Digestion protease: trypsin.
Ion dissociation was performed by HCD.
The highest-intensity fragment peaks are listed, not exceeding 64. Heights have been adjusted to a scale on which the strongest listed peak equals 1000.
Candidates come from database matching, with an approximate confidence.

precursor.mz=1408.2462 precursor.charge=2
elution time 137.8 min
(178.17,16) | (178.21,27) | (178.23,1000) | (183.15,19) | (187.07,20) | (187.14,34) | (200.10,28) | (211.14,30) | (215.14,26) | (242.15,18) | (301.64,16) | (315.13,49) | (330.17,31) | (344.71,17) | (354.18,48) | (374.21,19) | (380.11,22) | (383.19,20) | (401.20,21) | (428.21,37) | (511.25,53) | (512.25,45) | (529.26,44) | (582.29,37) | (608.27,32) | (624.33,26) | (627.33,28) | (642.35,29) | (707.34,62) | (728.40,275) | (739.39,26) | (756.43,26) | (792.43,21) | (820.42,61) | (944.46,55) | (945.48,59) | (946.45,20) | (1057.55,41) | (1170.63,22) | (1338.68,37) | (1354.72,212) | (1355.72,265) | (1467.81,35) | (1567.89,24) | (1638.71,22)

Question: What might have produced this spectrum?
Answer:
#1 TIDAQLPIYSM[Oxidation]VIPSLLSEPQQIDK (confidence 99%)

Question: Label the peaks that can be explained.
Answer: 187.14 -> a2, 215.14 -> b2, 315.13 -> internal DAQ, 330.17 -> b3, 354.18 -> internal PQQ, 374.21 -> internal PIY, 383.19 -> b4-H2O, 401.20 -> b4, 428.21 -> internal IDAQ, 511.25 -> b5-H2O, 529.26 -> b5, 582.29 -> internal PQQID, 608.27 -> internal PIYSM[Oxidation], 624.33 -> b6-H2O, 627.33 -> internal PSLLSE, 642.35 -> b6, 707.34 -> internal PIYSM[Oxidation]V, 728.40 -> y6, 739.39 -> b7, 944.46 -> y8, 1057.55 -> y9, 1170.63 -> y10, 1354.72 -> y12, 1355.72 -> y12 isotope, 1467.81 -> y13

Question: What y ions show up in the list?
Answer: y6, y8, y9, y10, y12 and y13.

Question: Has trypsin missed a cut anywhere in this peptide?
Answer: No site was missed.

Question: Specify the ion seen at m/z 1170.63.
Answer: m/z 1170.63 is identified as y10, representing the last 10 residues (LLSEPQQIDK), charge 1+.

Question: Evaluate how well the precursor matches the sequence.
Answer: Theoretical m/z 1408.2435; mass error +1.9 ppm.